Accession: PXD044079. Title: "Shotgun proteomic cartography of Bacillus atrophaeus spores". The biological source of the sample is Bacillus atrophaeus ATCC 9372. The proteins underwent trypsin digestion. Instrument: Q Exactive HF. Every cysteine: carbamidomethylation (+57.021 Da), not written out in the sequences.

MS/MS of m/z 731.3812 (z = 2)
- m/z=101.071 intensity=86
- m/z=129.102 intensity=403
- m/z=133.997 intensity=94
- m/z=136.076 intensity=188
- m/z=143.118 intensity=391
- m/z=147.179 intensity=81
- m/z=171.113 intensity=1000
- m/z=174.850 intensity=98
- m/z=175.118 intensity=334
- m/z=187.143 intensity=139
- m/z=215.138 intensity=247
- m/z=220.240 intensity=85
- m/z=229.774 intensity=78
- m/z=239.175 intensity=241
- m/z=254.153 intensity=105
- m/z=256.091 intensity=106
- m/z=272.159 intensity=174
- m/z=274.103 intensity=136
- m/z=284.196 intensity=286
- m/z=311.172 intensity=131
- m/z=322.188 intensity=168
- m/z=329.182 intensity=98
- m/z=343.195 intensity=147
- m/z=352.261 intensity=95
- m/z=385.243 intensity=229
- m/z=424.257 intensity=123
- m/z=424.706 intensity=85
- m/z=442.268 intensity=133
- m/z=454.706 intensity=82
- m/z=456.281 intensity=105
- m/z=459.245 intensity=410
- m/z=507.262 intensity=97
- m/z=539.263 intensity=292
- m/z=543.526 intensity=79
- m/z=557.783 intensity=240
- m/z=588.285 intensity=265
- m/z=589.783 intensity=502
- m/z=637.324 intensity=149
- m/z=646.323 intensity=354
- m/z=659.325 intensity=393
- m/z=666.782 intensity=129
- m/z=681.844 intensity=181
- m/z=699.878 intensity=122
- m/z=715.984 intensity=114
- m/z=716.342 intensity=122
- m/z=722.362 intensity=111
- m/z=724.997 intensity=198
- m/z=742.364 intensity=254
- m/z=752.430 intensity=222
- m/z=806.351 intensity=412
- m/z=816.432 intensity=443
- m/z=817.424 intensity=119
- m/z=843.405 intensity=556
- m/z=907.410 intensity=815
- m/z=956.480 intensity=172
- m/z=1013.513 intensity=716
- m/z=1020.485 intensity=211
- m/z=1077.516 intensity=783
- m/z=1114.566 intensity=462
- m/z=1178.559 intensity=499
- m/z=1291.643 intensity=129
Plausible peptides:
1. VALTGLTM[Oxidation]AEHFR - 0.99
Modified residues: oxidation on M8
Matched intensity: 73%
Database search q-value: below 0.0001
Neutral mass: 1460.748 Da
Order not fixed by the main ion series: none
Assignments: y1 +R (175.118) | y2 +F (322.188) | y3 +H (459.245) | y4 +E (588.285) | y5 +A (659.325) | y6 +M[Oxidation] (806.351) | y7 +T (907.410) | y8 +L (1020.485) | y9 +G (1077.516) | y9++ (539.263) | y10 +T (1178.559) | y10++ (589.783) | y11 +L (1291.643) | y11++ (646.323) | y12++ +A (681.844) | b2 +VA (171.113) | b3 +L (284.196) | b4 +T (385.243) | b5 +G (442.268) | y6-CH4SO (742.364) | y7-CH4SO (843.405) | y9-CH4SO (1013.513) | y9-CH4SO++ (507.262) | y10-CH4SO (1114.566) | y10-CH4SO++ (557.783) | y11-H2O++ (637.324) | b5-H2O (424.257) | a2 (143.118) | internal LT-CO (187.143) | internal LT (215.138) | internal LTG (272.159) | internal ALTG (343.195)